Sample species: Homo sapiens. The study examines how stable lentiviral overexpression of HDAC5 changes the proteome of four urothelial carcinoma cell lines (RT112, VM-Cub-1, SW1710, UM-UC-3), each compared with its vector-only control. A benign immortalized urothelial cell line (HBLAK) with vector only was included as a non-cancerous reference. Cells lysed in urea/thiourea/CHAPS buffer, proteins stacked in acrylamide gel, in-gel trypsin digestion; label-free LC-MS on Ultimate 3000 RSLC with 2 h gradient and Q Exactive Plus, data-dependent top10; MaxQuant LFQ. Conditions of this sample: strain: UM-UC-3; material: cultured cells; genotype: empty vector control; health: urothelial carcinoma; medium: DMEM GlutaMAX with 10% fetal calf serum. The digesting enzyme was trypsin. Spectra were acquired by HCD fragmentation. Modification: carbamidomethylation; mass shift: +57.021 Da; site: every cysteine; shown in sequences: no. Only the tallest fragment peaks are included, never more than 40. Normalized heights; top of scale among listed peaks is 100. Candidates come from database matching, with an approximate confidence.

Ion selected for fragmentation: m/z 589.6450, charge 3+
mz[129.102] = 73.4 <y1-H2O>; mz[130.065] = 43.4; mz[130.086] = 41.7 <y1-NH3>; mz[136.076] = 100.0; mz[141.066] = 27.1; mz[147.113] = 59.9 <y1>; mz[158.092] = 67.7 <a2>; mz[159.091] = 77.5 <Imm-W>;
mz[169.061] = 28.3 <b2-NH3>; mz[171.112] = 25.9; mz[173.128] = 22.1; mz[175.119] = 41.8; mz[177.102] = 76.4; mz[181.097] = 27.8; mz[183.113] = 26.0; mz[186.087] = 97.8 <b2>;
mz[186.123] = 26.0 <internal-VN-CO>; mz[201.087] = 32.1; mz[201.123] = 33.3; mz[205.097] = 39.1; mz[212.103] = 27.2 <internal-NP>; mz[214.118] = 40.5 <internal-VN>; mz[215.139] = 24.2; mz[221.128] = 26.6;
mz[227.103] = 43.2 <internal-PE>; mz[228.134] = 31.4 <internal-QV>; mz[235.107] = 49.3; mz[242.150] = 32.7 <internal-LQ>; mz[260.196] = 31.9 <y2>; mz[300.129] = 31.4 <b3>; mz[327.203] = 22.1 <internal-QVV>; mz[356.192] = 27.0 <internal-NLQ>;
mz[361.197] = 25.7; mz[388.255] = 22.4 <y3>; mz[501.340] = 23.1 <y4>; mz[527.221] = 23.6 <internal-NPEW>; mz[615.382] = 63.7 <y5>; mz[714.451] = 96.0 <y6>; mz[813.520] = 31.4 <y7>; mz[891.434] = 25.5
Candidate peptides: {"NANPEWNQVVNLQIK": "99%"}
Mods: none
Formula: C78H123N23O24
Theoretical neutral mass: 1765.9111 Da
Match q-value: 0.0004
Source protein: Myoferlin (MYOF, Q9NZM1)
Taxon: Homo sapiens